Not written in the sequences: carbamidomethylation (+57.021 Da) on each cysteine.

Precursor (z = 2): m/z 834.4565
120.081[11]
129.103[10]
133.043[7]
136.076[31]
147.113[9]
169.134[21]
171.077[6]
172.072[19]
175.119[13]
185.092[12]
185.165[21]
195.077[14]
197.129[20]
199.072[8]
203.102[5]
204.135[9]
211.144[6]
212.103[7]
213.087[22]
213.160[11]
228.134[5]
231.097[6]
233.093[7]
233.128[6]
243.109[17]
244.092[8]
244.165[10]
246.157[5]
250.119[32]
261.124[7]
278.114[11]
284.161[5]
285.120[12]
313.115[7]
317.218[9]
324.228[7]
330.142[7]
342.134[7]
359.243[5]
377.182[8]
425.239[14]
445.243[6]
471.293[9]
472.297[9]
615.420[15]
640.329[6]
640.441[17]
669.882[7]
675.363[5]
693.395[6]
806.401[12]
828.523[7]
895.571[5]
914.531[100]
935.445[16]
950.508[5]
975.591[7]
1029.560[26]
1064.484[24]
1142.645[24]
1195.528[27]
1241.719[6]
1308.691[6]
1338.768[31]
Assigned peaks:
mz,ion
175.119,y1
615.420,y5
914.531,y8
1029.560,y9
1142.645,y10
1241.719,y11
1338.768,y12
669.882,y12(2+)
172.072,b2
243.109,b3
330.142,b4
313.115,b4-NH3
284.161,internal SPV
425.239,internal PVLD
Peptide call: GNASPVLDPSDLILTR
Posterior probability: 99%
Also possible: none
Modified residues: none; Molecular formula: C72H122N20O25; Error: +5.7 ppm; Matched intensity: 35%; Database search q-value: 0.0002; Source protein: GPN-loop GTPase 1 (Gpn1, Q8VCE2); Residues: 311-326; Observed mass: 1666.898 Da; Residues the ladder does not order: G1-N2, P9-D11, L12-T15

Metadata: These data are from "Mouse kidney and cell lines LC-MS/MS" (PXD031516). Species sampled: Mus musculus. Recorded for this sample: genotype: wild type. Proteins were proteolysed with trypsin. Fragmented using HCD.